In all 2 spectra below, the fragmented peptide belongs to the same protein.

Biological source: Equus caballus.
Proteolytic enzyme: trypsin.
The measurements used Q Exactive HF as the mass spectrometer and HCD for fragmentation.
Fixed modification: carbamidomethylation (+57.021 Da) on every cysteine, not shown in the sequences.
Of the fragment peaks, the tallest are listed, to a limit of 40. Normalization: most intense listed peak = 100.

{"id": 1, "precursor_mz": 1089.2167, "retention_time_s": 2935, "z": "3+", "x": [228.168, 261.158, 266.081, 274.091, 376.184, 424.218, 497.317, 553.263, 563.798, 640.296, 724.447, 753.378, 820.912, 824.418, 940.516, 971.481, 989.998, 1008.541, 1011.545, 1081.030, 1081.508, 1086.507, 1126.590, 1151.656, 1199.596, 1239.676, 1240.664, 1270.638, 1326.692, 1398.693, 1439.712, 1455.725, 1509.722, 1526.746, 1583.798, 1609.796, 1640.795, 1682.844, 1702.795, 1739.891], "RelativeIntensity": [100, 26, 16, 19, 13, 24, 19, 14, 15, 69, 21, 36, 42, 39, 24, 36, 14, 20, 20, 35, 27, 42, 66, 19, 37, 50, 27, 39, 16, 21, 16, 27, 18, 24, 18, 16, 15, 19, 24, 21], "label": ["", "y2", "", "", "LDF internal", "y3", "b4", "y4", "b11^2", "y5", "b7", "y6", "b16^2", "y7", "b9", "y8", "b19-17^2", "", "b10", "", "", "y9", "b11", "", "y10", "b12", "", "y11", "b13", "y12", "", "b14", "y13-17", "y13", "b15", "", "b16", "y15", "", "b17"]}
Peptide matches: {"RQLVGGISEADISEQGVQQALDFALSEYNK": "almost certain, 99%"}

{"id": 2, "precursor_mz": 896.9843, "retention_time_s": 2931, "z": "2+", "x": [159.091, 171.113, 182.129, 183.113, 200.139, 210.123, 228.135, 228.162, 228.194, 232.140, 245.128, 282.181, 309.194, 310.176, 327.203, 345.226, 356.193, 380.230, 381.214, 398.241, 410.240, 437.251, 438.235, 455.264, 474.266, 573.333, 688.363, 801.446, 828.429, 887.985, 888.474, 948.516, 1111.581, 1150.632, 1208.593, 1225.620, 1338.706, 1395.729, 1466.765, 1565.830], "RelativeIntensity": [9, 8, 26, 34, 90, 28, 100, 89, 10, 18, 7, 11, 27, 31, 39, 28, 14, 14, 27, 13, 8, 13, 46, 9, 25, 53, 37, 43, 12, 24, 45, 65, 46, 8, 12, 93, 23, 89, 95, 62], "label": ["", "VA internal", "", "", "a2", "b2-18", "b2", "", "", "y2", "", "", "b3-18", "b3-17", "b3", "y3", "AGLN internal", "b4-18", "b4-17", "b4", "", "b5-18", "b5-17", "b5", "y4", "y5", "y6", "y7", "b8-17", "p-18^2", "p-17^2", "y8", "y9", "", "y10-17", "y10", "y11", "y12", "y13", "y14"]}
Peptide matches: {"QVVAGLNYFLDVEIGR": "almost certain, 99%"}

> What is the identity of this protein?
Cystatin C (CST3, A0A3Q2I5T2).

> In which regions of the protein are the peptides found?
RQLVGGISEADISEQGVQQALDFALSEYNK (32-61), QVVAGLNYFLDVEIGR (80-95).

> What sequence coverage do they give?
Covered: 46 of 142 residues = 32%.